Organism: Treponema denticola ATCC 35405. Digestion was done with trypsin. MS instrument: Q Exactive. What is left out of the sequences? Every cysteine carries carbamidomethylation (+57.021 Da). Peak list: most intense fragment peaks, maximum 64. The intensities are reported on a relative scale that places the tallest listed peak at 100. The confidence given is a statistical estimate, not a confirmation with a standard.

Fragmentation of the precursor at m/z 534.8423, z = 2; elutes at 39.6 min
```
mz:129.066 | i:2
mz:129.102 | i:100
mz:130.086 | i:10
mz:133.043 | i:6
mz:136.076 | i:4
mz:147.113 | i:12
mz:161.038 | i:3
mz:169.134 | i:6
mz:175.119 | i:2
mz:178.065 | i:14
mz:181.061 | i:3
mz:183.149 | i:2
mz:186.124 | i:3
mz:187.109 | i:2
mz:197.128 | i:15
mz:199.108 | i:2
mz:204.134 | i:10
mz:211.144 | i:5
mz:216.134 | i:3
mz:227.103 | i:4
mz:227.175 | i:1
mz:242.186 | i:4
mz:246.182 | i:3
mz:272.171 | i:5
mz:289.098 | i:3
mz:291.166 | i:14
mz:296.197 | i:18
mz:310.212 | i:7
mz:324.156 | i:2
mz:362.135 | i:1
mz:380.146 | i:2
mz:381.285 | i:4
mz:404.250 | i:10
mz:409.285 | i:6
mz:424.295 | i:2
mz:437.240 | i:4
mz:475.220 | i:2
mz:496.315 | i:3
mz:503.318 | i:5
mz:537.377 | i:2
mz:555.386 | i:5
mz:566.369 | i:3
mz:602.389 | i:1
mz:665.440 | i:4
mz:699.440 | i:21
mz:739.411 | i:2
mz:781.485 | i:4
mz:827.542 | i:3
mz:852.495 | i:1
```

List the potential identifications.
AGLKPVVLSGK
Assignment confidence: 99%

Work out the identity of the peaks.
147.113 → y1
204.134 → y2
291.166 → y3
404.250 → y4
503.318 → y5
602.389 → y6
699.440 → y7
827.542 → y8
129.066 → b2
566.369 → b6
665.440 → b7
129.102 → y1-H2O
130.086 → y1-NH3
186.124 → y2-H2O
187.109 → y2-NH3
296.197 → internal PVV
424.295 → internal KPVV
496.315 → internal PVVLS

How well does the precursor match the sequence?
From the calculated m/z, 534.8424, an error of -0.2 ppm follows.

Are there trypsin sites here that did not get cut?
No missed sites.

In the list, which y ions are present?
y1, y2, y3, y4, y5, y6, y7 and y8.